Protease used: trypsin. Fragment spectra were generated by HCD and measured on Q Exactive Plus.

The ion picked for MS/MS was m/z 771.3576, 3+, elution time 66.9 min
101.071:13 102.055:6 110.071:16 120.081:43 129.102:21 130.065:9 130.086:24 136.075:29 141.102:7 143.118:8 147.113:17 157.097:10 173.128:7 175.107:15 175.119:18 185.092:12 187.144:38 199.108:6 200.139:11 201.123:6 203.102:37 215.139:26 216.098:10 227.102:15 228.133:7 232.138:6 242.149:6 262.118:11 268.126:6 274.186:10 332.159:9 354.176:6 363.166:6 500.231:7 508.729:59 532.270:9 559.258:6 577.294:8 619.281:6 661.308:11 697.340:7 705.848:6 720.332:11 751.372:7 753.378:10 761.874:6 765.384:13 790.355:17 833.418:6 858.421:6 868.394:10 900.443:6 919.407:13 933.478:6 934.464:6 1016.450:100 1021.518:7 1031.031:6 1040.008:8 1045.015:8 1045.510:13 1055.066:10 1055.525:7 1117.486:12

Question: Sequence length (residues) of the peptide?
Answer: The peptide has 18 residues.

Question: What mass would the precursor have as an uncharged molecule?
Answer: 2311.051 Da, calculated as (m/z − 1.00728) × 3.

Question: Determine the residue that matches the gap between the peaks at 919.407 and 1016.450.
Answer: The spacing of 97.043 matches proline (P), whose residue mass is 97.053.

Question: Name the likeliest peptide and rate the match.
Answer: TTFNIK(+114.04)NDFTPEEEEEVR - confident

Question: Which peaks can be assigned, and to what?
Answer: y8 = 1016.450 | y8++ = 508.729 | imm. F = 120.081 | b2 = 203.102 | y1 = 175.119 | y6 = 790.355 | int(PE) = 227.102 | a2 = 175.107 | y7 = 919.407 | y9 = 1117.486 | b2-H2O = 185.092 | int(NI-CO) = 200.139 | int(FN) = 262.118 | y5 = 661.308 | y2 = 274.186 | y13++ = 868.394 | y4 = 532.270 | b3-H2O = 332.159 | b5 = 577.294 | int(NI) = 228.133 | b11++ = 697.340 | int(TP) = 199.108 | imm. E = 102.055 | int(K(+114.04)NDF) = 619.281 | b7 = 933.478 | y9++ = 559.258 | b12++ = 761.874 | int(TFN) = 363.166

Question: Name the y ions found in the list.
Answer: y1, y2, y4, y5, y6, y7, y8, y9 and y13.

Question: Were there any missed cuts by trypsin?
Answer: No, none.